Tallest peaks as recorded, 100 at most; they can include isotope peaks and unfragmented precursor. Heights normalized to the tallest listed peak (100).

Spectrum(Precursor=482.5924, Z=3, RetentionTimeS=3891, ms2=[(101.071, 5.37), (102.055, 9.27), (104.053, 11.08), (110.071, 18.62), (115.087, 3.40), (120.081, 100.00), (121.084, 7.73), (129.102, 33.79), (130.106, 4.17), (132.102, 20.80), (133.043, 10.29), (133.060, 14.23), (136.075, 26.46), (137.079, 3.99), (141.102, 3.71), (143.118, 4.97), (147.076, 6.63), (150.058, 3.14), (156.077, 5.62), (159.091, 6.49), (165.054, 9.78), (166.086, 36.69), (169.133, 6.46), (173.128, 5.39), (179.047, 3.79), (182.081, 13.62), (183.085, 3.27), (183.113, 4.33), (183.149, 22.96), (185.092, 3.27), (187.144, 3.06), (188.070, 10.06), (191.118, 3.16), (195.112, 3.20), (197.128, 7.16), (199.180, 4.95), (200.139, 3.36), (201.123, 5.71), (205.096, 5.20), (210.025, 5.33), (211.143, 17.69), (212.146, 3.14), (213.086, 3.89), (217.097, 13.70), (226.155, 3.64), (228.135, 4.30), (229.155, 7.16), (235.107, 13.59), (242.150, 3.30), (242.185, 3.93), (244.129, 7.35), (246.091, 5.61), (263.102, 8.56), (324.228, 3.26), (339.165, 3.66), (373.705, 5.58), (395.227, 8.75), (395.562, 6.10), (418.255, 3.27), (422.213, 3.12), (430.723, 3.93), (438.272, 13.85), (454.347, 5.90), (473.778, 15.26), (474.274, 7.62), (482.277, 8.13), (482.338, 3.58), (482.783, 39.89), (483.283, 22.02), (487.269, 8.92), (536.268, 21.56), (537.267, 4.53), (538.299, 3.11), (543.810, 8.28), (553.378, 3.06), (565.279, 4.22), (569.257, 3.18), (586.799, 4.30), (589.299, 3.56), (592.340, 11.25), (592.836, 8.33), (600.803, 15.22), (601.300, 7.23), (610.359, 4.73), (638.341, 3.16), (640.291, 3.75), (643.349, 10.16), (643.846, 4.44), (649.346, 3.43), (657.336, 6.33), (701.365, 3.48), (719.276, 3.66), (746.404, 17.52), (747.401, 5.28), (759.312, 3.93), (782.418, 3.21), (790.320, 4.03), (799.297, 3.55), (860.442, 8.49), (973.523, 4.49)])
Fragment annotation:
m/z 110.07: H immonium
m/z 120.08: F immonium
m/z 121.08: F immonium+i
m/z 156.08: y1
m/z 235.11: a2
m/z 263.10: b2
m/z 324.23: int. PLI
m/z 373.71: y6(2+)
m/z 395.23: y10(3+)
m/z 395.56: y10(3+)+i
m/z 422.21: y7-NH3(2+)
m/z 430.72: y7(2+)
m/z 438.27: int. PLIN
m/z 487.27: y8(2+)
m/z 536.27: y4
m/z 537.27: y4+i
m/z 543.81: y9(2+)
m/z 592.34: y10(2+)
m/z 592.84: y10(2+)+i
m/z 649.35: y5
m/z 746.40: y6
m/z 747.40: y6+i
m/z 860.44: y7
m/z 973.52: y8
Potential peptides:
1. FDPLINPISHRH (prob. 99%)
Elemental formula: C66H100N20O17
Calculated monoisotopic mass: 1444.7575 Da
Precursor error: -1.5 ppm
Explained intensity: 33%
Backbone bonds with an ion: 8 of 11
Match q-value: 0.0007
Observed mass: 1444.755 Da
Peptide ends: one end was not made by the enzyme
Order not shown by the fragments: F1-D2, S9-R11

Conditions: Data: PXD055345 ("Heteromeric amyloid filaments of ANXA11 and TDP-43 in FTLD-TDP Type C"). The sample is from Homo sapiens. Experimental condition: material: prefrontal cortex, sarkosyl-insoluble filament extract; clinical group: FTLD-TDP type C; extract: sarkosyl-insoluble, chymotrypsin digest; fraction: 1. The protease used was chymotrypsin. Setup: Q Exactive Plus, HCD.